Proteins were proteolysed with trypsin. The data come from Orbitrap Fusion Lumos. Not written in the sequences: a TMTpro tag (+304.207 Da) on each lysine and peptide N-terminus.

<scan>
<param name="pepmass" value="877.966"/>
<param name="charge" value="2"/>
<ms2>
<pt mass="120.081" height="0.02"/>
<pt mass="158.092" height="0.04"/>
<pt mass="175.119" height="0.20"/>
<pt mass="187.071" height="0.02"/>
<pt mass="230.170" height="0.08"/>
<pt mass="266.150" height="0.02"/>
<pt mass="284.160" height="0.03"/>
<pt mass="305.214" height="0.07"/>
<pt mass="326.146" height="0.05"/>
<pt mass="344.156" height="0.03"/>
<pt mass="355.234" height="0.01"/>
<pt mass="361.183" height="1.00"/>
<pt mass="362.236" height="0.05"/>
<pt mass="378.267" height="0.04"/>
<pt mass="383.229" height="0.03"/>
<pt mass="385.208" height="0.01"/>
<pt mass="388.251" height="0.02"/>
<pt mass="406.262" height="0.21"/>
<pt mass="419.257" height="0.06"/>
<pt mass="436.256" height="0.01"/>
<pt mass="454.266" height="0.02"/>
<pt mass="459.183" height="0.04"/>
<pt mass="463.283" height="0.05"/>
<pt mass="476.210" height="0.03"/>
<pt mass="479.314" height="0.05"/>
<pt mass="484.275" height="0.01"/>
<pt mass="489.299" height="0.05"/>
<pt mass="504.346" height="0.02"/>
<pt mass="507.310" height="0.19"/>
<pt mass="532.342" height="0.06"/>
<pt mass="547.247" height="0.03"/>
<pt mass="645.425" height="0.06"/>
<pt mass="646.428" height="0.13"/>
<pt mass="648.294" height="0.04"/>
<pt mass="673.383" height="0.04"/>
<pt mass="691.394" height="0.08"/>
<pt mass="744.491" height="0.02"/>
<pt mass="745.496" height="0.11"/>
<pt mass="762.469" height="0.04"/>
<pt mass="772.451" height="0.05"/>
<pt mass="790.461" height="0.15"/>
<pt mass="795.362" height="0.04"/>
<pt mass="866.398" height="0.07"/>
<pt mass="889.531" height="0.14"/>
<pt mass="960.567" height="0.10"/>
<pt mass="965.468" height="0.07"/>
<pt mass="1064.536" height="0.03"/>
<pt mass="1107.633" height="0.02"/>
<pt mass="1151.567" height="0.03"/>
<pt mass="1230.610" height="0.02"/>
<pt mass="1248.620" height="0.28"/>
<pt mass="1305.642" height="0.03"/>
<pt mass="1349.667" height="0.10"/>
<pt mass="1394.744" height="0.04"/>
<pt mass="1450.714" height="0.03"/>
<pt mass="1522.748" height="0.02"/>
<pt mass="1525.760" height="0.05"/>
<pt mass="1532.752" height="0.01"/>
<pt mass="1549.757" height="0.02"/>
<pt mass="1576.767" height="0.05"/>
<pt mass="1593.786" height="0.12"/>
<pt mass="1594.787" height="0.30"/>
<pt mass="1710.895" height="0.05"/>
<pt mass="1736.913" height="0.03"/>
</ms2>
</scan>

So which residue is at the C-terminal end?
Residue: arginine (R).

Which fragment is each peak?
175.12 → y1 +R
361.18 → y3 +GE
476.21 → y4 +D
547.25 → y5 +A
648.29 → y6 +T
795.36 → y7 +F
866.40 → y8 +A
965.47 → y9 +V
1064.54 → y10 +V
1151.57 → y11 +S
1248.62 → y12 +P
1349.67 → y13 +T
406.26 → b1 +T
507.31 → b2 +T
691.39 → b4 +PS
790.46 → b5 +V
889.53 → b6 +V
960.57 → b7 +A
1107.63 → b8 +F
1394.74 → b11 +TAD
158.09 → y1-NH3
344.16 → y3-NH3
459.18 → y4-NH3
1230.61 → y12-H2O
489.30 → b2-H2O
673.38 → b4-H2O
772.45 → b5-H2O
378.27 → a1
479.31 → a2
762.47 → a5
187.07 → int AD
266.15 → int PSV-H2O
284.16 → int PSV
383.23 → int PSVV
385.21 → int TPSV
454.27 → int PSVVA
120.08 → immonium F
305.21 → intact tag

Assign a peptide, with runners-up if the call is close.
TTPSVVAFTADGER
Match confidence: 99%

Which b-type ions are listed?
b1, b2, b4, b5, b6, b7, b8 and b11.

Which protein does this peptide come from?
Stress-70 protein, mitochondrial (Hspa9, P38647), residues 86 to 99.